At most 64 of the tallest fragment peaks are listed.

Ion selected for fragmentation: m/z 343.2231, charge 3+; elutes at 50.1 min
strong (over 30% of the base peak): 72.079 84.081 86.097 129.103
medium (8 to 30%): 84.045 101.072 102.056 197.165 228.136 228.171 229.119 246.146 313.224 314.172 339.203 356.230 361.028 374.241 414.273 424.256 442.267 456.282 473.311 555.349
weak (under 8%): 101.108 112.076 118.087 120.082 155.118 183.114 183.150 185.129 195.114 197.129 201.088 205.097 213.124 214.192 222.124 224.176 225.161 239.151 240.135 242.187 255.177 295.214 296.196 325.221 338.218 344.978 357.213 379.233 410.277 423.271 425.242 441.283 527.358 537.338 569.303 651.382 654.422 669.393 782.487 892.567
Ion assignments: 84.045 [immonium E-18]; 84.081 [immonium K-17]; 86.097 [immonium L/I]; 101.072 [immonium Q]; 101.108 [a1]; 102.056 [immonium E]; 118.087 [y1]; 185.129 [int LA]; 201.088 [int AE]; 213.124 [b4-17^2]; 214.192 [a2]; 224.176 [b2-18]; 225.161 [b2-17]; 228.136 [y2-18]; 228.171 [int VK]; 229.119 [y2-17]; 239.151 [y6^3]; 242.187 [b2]; 246.146 [y2]; 295.214 [b3-18]; 296.196 [b3-17]; 313.224 [b3]; 314.172 [int LAE]; 356.230 [y3-18]; 357.213 [y3-17]; 374.241 [y3]; 414.273 [a4]; 424.256 [b4-18]; 425.242 [b4-17]; 442.267 [b4]; 456.282 [y4-17]; 473.311 [y4]; 527.358 [a5]; 537.338 [b5-18]; 555.349 [b5]; 654.422 [b6]; 892.567 [b8-18]
Possible identities: {"KLAEIVKQV": 0.99}
Modifications: none | Formula: C47H86N12O13 | Mass error: +3.6 ppm | Observed mass: 1026.647 Da

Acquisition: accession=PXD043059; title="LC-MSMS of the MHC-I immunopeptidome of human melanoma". Taxonomy: Homo sapiens. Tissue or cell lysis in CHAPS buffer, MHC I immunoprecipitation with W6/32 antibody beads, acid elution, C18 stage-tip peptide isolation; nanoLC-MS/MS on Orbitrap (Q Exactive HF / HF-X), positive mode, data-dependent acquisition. Recorded for this sample: extract: MHC class I immunoprecipitated peptides. Keep in mind that nobody digested this sample with a protease before measuring it.